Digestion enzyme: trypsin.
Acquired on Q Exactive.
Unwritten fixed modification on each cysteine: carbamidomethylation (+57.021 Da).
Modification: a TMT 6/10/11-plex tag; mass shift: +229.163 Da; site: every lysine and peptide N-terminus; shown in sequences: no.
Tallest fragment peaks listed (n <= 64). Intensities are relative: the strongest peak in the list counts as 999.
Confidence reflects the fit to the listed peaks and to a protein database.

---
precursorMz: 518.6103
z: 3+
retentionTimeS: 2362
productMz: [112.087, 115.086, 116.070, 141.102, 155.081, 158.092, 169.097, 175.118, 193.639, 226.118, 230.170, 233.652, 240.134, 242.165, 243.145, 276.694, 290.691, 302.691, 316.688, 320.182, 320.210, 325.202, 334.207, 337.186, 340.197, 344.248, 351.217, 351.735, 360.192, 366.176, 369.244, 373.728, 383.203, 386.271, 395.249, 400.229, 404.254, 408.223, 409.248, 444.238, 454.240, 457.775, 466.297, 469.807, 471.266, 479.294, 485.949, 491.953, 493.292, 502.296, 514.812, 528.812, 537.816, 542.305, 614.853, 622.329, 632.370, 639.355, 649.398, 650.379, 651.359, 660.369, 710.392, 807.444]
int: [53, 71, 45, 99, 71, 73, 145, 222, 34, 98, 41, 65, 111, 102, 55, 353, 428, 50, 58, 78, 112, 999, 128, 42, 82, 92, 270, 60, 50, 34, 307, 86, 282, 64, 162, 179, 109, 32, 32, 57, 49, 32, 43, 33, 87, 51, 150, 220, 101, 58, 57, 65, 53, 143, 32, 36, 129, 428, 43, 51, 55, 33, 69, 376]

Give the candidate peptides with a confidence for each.
RPPS(+79.97)PAPAAPGAR - 99%

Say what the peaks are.
175.12 -> y_1, 400.23 -> y_4, 471.27 -> y_5, 542.31 -> y_6, 639.36 -> y_7, 320.18 -> y_7++, 710.39 -> y_8, 807.44 -> y_9, 386.27 -> b_1, 193.64 -> b_1++, 242.17 -> b_2++, 290.69 -> b_3++, 158.09 -> y_1-NH3, 383.20 -> y_4-NH3, 454.24 -> y_5-NH3, 622.33 -> y_7-NH3, 466.30 -> b_2-NH3, 233.65 -> b_2-NH3++, 649.40 -> b_4-H3PO4, 325.20 -> b_4-H3PO4++, 373.73 -> b_5-H3PO4++, 409.25 -> b_6-H3PO4++, 457.78 -> b_7-H3PO4++, 493.29 -> b_8-H3PO4++, 528.81 -> b_9-H3PO4++, 485.95 -> parent-H3PO4+++, 141.10 -> int PA-CO, 155.08 -> int PG, 169.10 -> int PA, 226.12 -> int APG, 240.13 -> int APA, 337.19 -> int PAPA, 408.22 -> int PAPAA, 112.09 -> R-NH3 immonium, 230.17 -> tag ion

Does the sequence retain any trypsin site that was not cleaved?
None.

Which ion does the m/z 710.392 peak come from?
The ion y_8 accounts for m/z 710.392: the last 8 residues (APAAPGAR), charge 1+.